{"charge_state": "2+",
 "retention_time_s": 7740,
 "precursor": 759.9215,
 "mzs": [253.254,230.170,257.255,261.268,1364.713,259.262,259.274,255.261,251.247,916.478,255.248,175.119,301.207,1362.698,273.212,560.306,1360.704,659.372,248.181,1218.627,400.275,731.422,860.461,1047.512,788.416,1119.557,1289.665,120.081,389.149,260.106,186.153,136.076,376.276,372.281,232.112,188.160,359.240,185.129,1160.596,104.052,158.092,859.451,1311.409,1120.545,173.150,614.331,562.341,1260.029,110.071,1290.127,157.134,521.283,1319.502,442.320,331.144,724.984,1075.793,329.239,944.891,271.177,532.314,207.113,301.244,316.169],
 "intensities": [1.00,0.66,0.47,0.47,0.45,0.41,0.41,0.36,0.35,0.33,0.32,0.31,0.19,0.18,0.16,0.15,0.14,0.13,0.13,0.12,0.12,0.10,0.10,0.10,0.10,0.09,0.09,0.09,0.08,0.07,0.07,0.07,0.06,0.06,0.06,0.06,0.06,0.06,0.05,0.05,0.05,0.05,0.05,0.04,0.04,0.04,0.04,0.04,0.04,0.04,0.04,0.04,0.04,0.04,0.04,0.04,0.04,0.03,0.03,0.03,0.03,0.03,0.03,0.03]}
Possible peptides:
1. [TMT6plex]-AVC[Carbamidomethyl]VEAGMIALR (prob. 99%)
Modified residues: a TMT 6/10/11-plex tag on the N-terminus and carbamidomethylation on C3
Chemical formula: C62[13C]4H116N17[15N]O18S2
Theoretical neutral mass: 1517.8261 Da
Precursor error: +1.5 ppm
Bonds covered: 10 of 11
Protein: 26S proteasome regulatory subunit T5 (MGAL_10B045249, A0A8B6BI87)
Location: 387-398
Measured neutral mass: 1517.828 Da
Order not shown by the fragments: A10-L11
Ions assigned: 104.05 immonium M; 158.09 y(1)-NH3; 175.12 y(1); 230.17 intact tag; 260.11 int. AGM; 271.18 y(2)-NH3; 273.21 a(1); 301.21 b(1); 316.17 int. MIA; 359.24 y(3); 372.28 a(2); 389.15 int. C[Carbamidomethyl]VE; 400.28 b(2); 532.31 a(3); 560.31 b(3); 659.37 b(4); 731.42 y(7); 788.42 b(5); 859.45 b(6); 860.46 y(8); 916.48 b(7); 1047.51 b(8); 1119.56 y(10); 1160.60 b(9); 1218.63 y(11)

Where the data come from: The sample was obtained from Mytilus galloprovincialis. Conditions of this sample: material: oocytes; multiplexed conditions: seawater control, DMSO 1.5 M, ethylene glycol 1.5 M, each cryoprotectant with flash freezing or monitored slow freezing; fraction: 6. Digested with trypsin. The instrument was LTQ Orbitrap Elite.